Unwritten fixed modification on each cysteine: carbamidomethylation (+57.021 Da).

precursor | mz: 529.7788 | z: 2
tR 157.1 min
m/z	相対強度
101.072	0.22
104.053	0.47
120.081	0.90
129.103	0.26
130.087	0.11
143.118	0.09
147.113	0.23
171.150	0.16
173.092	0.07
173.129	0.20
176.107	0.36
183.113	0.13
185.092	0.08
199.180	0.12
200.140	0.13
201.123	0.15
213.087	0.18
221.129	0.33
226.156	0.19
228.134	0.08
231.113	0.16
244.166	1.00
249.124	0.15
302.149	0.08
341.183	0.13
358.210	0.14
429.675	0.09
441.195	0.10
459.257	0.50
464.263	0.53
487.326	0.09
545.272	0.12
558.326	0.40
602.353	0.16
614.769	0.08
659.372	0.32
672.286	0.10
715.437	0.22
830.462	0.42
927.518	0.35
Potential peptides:
#1 MPDIDLNLK [0.50]
#2 MPDLDLNLK [0.50]
Measured neutral mass: 1057.543 Da
Assigned peaks (first sequence):
104.053	M immonium
129.103	y1-H2O+
130.087	y1-NH3+
147.113	y1+
244.166	y4++
464.263	y8++
487.326	y4+
602.353	y5+
715.437	y6+
830.462	y7+
927.518	y8+

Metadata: Conditions of this sample: organism: Gallus gallus; fraction: high-pH fraction 7. Proteins were digested with trypsin. Setup: Q Exactive, HCD.